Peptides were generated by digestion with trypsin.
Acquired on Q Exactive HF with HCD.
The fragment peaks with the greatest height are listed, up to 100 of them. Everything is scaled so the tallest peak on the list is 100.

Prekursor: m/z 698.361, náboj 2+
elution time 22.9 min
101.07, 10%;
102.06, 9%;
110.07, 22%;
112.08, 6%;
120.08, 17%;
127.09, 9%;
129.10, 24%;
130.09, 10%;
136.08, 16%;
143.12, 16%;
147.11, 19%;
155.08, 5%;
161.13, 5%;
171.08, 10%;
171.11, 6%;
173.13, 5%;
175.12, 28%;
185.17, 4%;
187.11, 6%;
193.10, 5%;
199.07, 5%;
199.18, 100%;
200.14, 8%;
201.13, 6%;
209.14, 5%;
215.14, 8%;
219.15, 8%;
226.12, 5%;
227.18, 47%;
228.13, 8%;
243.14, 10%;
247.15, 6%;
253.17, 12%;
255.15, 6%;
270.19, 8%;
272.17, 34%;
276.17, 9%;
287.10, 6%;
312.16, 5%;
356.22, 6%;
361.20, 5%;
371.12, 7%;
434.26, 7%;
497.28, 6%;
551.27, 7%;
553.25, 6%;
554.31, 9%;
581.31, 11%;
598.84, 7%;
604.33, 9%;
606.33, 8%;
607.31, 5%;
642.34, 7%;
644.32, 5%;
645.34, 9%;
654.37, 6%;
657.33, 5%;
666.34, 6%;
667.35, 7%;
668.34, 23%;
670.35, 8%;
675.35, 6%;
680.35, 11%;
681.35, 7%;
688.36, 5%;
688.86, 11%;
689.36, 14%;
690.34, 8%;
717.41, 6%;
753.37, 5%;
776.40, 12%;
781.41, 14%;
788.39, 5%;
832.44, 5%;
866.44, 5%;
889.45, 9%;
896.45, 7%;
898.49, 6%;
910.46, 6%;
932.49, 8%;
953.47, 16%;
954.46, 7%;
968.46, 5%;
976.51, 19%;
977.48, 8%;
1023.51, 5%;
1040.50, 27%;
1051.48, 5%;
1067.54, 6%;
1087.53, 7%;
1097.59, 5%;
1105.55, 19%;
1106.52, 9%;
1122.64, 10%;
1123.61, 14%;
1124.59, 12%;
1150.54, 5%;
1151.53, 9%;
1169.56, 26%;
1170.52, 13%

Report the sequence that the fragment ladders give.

Precursor: m/z 698.361; charge: 2+; neutral mass: 1394.707 Da.

y ions read from the C-terminal end; the starting point is water plus a proton (19.018):
y1 147.11: +128.09 = K
y? 434.26: +287.15 = tentatively M + R, order unknown
y? 581.31: +147.05 = M(+15.99)
y? 668.34: +87.03 = S
y? 781.41: +113.07 = L/I
y? 896.45: +115.04 = D
y? 953.47: +57.02 = G
y? 1040.50: +87.03 = S
y? 1169.56: +129.06 = E
The gap from the last y ion to the whole peptide (MH+) is 226.15, which corresponds to perhaps L/I + L/I

From the N-terminus, the b series, with one proton (1.007) as its origin:
b2 227.18: +226.17 = perhaps L/I + L/I
b3 356.22: +129.04 = E

These singly charged ions give only part of the sequence: [226.17]ESGDLSM[+15.9949][287.15]K. L = Leu or Ile.

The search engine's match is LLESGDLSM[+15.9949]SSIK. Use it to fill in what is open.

- LL: calculated 226.168, observed 226.17
- SSI: calculated 287.148, observed 287.15
The peptide's calculated mass is 1394.696 Da.

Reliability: 99%
What each peak is: a2 = 199.18, b2 = 227.18, y10 = 1040.50, y11 = 1169.56, y1-H2O = 129.10, y6 = 668.34, y11-CH4SO = 1105.55, y1 = 147.11, y10-CH4SO = 976.51, y9 = 953.47, precursor-H2O 2+ = 689.36, y7 = 781.41, y5 = 581.31, y1-NH3 = 130.09, y11-H2O = 1151.53, imm(E) = 102.06, y4 = 434.26, y8 = 896.45, b3 = 356.22